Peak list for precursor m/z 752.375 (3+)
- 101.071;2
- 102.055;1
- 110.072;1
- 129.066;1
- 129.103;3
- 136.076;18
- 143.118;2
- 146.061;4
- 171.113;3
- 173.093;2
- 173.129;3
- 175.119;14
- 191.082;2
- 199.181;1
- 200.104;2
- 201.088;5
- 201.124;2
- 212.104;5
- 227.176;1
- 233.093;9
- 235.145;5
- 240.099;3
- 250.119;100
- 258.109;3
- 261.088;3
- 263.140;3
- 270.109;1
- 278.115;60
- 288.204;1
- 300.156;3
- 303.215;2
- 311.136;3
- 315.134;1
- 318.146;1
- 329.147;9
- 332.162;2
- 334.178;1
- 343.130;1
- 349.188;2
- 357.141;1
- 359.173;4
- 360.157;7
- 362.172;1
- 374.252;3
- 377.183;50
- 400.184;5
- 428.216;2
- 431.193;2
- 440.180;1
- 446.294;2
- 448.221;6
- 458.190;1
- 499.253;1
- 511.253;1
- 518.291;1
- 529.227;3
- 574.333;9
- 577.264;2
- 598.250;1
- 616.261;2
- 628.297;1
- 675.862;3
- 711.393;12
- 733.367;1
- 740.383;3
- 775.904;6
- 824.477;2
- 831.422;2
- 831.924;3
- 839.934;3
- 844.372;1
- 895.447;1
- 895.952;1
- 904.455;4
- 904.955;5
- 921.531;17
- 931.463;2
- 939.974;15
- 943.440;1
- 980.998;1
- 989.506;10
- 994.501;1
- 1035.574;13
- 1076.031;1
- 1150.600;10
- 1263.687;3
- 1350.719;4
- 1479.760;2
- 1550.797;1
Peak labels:
- y_1, 175.119
- y_2, 303.215
- y_3, 374.252
- y_5, 574.333
- y_6, 711.393
- y_7, 824.477
- y_8, 921.531
- y_9, 1035.574
- y_9++, 518.291
- y_10, 1150.600
- y_11, 1263.687
- y_12, 1350.719
- y_12++, 675.862
- y_13, 1479.760
- y_13++, 740.383
- y_14, 1550.797
- y_14++, 775.904
- y_15++, 839.934
- y_16++, 904.455
- y_17++, 939.974
- y_18++, 989.506
- b_2, 278.115
- b_3, 377.183
- b_4, 448.221
- b_5, 577.264
- y_15-NH3++, 831.422
- y_16-H2O++, 895.447
- y_17-NH3++, 931.463
- y_18-NH3++, 980.998
- b_2-NH3, 261.088
- b_3-H2O, 359.173
- b_3-NH3, 360.157
- b_4-NH3, 431.193
- a_2, 250.119
- a_3, 349.188
- internal-VA-CO, 143.118
- internal-VA, 171.113
- internal-AE-CO, 173.093
- internal-SI-CO, 173.129
- internal-QA, 200.104
- internal-AE, 201.088
- internal-SI, 201.124
- internal-NP, 212.104
- internal-YV-CO, 235.145
- internal-EQ-H2O, 240.099
- internal-EQ, 258.109
- internal-YV, 263.140
- internal-VAE, 300.156
- internal-AEQ-H2O, 311.136
- internal-AEQ, 329.147
- internal-YVA, 334.178
- internal-AEQA, 400.184
- internal-VAEQ, 428.216
- internal-EQAE, 458.190
- immonium Q, 101.071
- immonium E, 102.055
- immonium H, 110.072
- immonium Y, 136.076
- y_15-NH3++ 13C, 831.924
- y_16-H2O++ 13C, 895.952
- y_16++ 13C, 904.955
Peptide: NYVAEQAESIDNPLHEAAKR, 99%
Chemical formula: C96H151N29O34; Theoretical neutral mass: 2254.0978 Da; Explained intensity: 90%; Cleavages seen: 17 of 19; Order not shown by the fragments: N1-Y2, E16-A17

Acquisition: Species of origin: Homo sapiens. Experimental condition: clinical group: histologically normal; time: adult; material: B cells; extract: basic reversed-phase peptide fractionation; method: basic reversed-phase fractionation, LTQ Orbitrap Velos; fraction: 20. The peptide ions were fragmented by HCD.